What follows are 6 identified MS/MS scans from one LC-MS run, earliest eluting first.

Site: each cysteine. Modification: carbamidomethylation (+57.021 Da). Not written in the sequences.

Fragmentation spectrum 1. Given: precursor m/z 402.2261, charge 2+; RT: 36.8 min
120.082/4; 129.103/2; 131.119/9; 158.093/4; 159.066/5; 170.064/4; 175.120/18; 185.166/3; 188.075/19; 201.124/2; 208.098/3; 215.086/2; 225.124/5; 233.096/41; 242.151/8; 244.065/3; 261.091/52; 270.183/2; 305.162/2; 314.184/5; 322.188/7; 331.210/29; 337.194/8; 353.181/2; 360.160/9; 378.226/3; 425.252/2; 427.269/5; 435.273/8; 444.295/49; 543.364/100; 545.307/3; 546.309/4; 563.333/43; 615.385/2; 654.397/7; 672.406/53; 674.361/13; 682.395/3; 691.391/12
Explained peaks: y5 (543.364), y6 (672.406), b2 (261.091), y4 (444.295), a2 (233.096), y3 (331.210), y1 (175.120), b3 (360.160), y6-H2O (654.397), y3-NH3 (314.184), y4-NH3 (427.269), y1-NH3 (158.093), int(VLG) (270.183)
Leading candidate: MEVLGVR
Assignment confidence: 99%
Other candidates: none in contention

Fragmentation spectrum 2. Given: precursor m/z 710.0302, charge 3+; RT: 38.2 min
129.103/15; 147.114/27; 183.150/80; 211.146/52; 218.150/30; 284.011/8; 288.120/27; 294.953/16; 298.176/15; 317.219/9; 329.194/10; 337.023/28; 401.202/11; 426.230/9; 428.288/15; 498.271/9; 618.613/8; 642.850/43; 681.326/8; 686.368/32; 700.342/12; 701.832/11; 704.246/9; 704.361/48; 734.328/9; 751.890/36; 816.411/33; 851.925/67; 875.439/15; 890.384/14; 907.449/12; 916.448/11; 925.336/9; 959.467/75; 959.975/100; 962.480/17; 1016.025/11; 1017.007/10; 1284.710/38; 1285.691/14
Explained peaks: y19(2+)+i (959.975), a2 (183.150), y19(2+) (959.467), y17(2+) (851.925), b2 (211.146), precursor-NH3(3+) (704.361), y13(2+) (642.850), y13 (1284.710), y15(2+) (751.890), y16(2+) (816.411), y14(2+) (686.368), y2 (218.150), y1 (147.114), b3 (298.176), y1-H2O (129.103), y18-NH3(2+) (907.449), y20(2+) (1016.025), b4 (426.230), y3 (317.219)
Leading candidate: PLSQAEMSPAASAAIRN[Deamidated]DVAK
Assignment confidence: 99%
Other candidates: none in contention

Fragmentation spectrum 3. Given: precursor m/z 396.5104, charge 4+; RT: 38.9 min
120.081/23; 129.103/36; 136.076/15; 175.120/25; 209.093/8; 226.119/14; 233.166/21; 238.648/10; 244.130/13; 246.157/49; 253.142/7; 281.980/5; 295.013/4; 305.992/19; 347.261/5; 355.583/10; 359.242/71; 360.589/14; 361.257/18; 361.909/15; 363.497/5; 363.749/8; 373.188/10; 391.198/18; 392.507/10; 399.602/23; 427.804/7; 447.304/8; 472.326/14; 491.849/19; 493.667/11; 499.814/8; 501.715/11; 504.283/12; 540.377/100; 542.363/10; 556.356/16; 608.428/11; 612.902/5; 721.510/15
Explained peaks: y9(2+) (540.377), y3 (359.242), y2 (246.157), y1 (175.120), imm F (120.081), y8(2+) (491.849), b3 (391.198), b9(2+) (556.356), int(PKRIII) (721.510), b2-H2O (226.119), y9(3+) (360.589), y4 (472.326), b2 (244.130), b4 (504.283), int(PKRII) (608.428), b3-H2O (373.188), y11(3+) (447.304), b8(2+) (499.814), y7(2+) (427.804), b10(2+) (612.902)
Leading candidate: DKFIPKRIIIIAR
Assignment confidence: 99%
Other candidates: none in contention

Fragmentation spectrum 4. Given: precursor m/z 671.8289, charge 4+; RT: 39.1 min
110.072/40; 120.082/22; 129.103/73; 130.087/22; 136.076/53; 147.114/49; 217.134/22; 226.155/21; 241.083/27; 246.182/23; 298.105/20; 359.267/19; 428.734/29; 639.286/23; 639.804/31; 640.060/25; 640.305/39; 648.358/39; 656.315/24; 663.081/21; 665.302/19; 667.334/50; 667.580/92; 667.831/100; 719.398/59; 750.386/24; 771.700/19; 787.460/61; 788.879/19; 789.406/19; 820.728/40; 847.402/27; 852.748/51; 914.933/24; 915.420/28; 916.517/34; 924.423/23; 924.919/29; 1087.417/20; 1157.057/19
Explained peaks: precursor-NH3(4+)+i (667.831), precursor-NH3(4+) (667.580), y1-H2O (129.103), y7 (719.398), y22(3+) (852.748), precursor-H2O(4+) (667.334), y1 (147.114), imm H (110.072), y6 (648.358), y8(2+) (428.734), b15(2+) (914.933), b6 (750.386), imm F (120.082), y1-NH3 (130.087), b2 (226.155)
Leading candidate: KPFTFETQEGKQEMFHATVATEK
Assignment confidence: 90%
Other candidates: none in contention

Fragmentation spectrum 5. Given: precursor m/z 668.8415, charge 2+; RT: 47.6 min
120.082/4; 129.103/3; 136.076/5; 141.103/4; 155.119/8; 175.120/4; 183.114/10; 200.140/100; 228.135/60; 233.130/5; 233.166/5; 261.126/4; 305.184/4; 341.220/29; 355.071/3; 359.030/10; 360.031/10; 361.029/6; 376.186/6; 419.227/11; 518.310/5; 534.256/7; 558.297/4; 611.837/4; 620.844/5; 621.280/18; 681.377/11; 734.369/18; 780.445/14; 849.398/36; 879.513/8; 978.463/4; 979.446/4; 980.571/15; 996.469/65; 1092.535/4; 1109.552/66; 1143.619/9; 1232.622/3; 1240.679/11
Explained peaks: a2 (200.140), y10 (1109.552), y9 (996.469), b2 (228.135), y8 (849.398), b3 (341.220), y7 (734.369), y4 (419.227), y5 (534.256), int(LFD) (376.186), y10-NH3 (1092.535), y3 (305.184), y9-NH3 (979.446), imm F (120.082), y9-H2O (978.463), y1-H2O (129.103)
Leading candidate: NILFDLSDNTGK
Assignment confidence: 99%
Other candidates: none in contention

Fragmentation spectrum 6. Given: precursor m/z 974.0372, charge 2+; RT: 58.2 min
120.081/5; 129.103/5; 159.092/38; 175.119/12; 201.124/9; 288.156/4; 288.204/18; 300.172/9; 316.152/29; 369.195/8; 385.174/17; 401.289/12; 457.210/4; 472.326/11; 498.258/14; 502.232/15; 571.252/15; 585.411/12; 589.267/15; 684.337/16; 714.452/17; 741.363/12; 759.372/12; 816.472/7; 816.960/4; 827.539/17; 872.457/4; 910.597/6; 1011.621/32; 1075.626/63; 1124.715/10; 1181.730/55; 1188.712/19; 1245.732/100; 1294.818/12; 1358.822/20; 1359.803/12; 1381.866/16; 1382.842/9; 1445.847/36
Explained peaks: y11 (1245.732), y9 (1075.626), y11-CH4SO (1181.730), imm W (159.092), y13 (1445.847), y9-CH4SO (1011.621), b3 (316.152), y12 (1358.822), y10 (1188.712), y2 (288.204), y7 (827.539), y6 (714.452), b6-H2O (684.337), b5-H2O (571.252), b5 (589.267), b4 (502.232), y1 (175.119), y5 (585.411), b7-H2O (741.363), b7 (759.372), y3 (401.289), y12-CH4SO (1294.818), y4 (472.326), y10-CH4SO (1124.715), int(IW) (300.172), int(SL) (201.124), y14(2+) (816.472), a3 (288.156), b8 (872.457)
Leading candidate: SDIWSLGITM[Oxidation]IELAILR
Assignment confidence: 99%
Other candidates: none in contention

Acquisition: Source species: Homo sapiens. Proteolysis was carried out with trypsin. The experiment used HCD for fragmentation.